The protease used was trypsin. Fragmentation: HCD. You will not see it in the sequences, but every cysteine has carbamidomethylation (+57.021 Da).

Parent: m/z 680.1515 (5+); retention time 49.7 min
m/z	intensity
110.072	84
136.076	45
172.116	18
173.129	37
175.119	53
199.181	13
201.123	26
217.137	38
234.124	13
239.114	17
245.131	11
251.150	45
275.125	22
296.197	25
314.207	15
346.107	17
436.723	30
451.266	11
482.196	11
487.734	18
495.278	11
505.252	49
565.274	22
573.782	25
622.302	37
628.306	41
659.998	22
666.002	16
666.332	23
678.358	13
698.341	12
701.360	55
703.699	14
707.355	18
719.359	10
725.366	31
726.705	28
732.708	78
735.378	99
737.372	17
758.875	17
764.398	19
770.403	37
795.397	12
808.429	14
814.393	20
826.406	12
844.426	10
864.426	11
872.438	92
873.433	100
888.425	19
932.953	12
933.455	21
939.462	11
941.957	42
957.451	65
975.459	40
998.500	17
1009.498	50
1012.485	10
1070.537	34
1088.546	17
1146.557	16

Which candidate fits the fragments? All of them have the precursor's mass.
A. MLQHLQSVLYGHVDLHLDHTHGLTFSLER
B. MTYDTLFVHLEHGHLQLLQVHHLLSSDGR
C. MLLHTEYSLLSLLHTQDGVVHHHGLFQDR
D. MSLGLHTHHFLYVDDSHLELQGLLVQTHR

(C)
For the b and y ions, the match counts are 2 for A, 1 for B, 24 for C and 4 for D.

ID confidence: very strong
Peak labels:
175.12 → y1
565.27 → y4
678.36 → y5
735.38 → y6
872.44 → y7
436.72 → y7(2+)
1009.50 → y8
505.25 → y8(2+)
1146.56 → y9
573.78 → y9(2+)
701.36 → y12(2+)
758.88 → y13(2+)
873.43 → y15(2+)
941.96 → y16(2+)
628.31 → y16(3+)
703.70 → y18(3+)
732.71 → y19(3+)
770.40 → y20(3+)
245.13 → b2
495.28 → b4
725.37 → b6
888.43 → b7
975.46 → b8
1088.55 → b9
814.39 → y14-17(2+)
864.43 → y15-18(2+)
932.95 → y16-18(2+)
707.36 → b6-18
957.45 → b8-18
1070.54 → b9-18
217.14 → a2
173.13 → internal SL-28
201.12 → internal SL
239.11 → internal HT
251.15 → internal LH
275.13 → internal HH
296.20 → internal SLL-18
314.21 → internal SLL
451.27 → internal SLLH
110.07 → immonium H
136.08 → immonium Y
933.46 → y16-18(2+)+i